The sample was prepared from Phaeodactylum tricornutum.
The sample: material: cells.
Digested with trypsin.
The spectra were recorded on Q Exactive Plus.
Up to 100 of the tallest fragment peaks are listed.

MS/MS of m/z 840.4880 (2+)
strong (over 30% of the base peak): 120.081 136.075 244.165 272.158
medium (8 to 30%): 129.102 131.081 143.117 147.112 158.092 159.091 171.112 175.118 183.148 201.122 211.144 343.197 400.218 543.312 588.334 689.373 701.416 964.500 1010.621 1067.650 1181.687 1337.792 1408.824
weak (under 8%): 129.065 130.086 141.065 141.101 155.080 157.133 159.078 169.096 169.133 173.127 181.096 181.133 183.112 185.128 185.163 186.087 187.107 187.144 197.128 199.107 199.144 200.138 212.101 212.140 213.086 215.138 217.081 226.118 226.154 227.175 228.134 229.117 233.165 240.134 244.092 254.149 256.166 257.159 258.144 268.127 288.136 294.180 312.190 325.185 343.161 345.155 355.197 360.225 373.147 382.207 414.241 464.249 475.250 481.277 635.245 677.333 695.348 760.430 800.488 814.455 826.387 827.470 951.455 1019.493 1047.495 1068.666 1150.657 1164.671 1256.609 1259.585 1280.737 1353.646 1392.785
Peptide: (+57.02)-TIAGVNGPLVILDNVK
Probability correct: 0.80
Precursor neutral mass: 1678.961 Da
Ions assigned: 147.112 = y1, 360.225 = y3, 475.250 = y4, 588.334 = y5, 701.416 = y6, 800.488 = y7, 1010.621 = y9, 1067.650 = y10, 1181.687 = y11, 1280.737 = y12, 1337.792 = y13, 1408.824 = y14, 159.078 = b1, 272.158 = b2, 343.197 = b3, 400.218 = b4, 129.102 = y1-H2O, 130.086 = y1-NH3, 1164.671 = y11-NH3, 254.149 = b2-H2O, 325.185 = b3-H2O, 382.207 = b4-H2O, 481.277 = b5-H2O, 131.081 = a1, 244.165 = a2, 228.134 = internal AGV, 343.161 = internal LDN